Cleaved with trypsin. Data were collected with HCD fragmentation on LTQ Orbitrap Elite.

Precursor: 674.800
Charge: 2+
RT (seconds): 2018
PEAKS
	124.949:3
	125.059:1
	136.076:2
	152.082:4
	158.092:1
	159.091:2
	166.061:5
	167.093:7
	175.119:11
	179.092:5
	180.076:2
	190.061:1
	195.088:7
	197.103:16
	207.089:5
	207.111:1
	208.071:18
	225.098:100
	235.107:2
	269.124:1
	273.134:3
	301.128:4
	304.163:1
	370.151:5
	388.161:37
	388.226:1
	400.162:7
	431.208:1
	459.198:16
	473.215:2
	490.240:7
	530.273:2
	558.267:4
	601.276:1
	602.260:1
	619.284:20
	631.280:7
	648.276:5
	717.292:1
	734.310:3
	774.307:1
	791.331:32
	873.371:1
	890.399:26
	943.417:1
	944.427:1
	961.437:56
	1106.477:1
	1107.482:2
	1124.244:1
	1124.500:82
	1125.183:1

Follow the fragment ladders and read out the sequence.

A precursor at m/z 674.800 with charge 2+ means a neutral mass of 1347.585 Da.

y fragments, read from the C-terminus, starting with one water and one proton (19.018):
y1 175.119: +156.101 = R
y2 304.163: +129.044 = E
y3 490.240: +186.077 = W
y4 619.284: +129.044 = E
y5 734.310: +115.026 = D
y6 791.331: +57.021 = G
y7 890.399: +99.068 = V
y8 961.437: +71.038 = A
y9 1124.500: +163.063 = Y
Whole peptide (MH+) minus the last y ion: 224.09 = a mass that would fit H + S

The b series goes from the N-terminus, and its starting value is a proton (1.007):
b2 225.098: +224.091 = a mass that would fit H + S
b3 388.161: +163.063 = Y
b4 459.198: +71.037 = A
b5 558.267: +99.069 = V

Together the steps give (224.091 Da)YAVGDEWER, with each open stretch written as its mass.

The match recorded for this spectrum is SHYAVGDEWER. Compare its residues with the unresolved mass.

SH weighs 224.091, for the gap of 224.091.
The peptide's calculated mass is 1347.584 Da.

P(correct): 99%
Peaks accounted for: 225.098 is b2; 1124.500 is y9; 961.437 is y8; 388.161 is b3; 791.331 is y6; 890.399 is y7; 619.284 is y4; 197.103 is a2; 459.198 is b4; 175.119 is y1; 490.240 is y3; 631.280 is y10++; 370.151 is b3-H2O; 207.089 is b2-H2O; 558.267 is b5; 301.128 is int(HY); 273.134 is int(HY-CO); 734.310 is y5; 159.091 is W immonium; 473.215 is y3-NH3; 530.273 is a5; 136.076 is Y immonium; 235.107 is int(YA); 1107.482 is y9-NH3; 601.276 is y4-H2O; 873.371 is y7-NH3; 774.307 is y6-NH3; 158.092 is y1-NH3; 207.111 is int(YA-CO); 304.163 is y2; 943.417 is y8-H2O; 602.260 is y4-NH3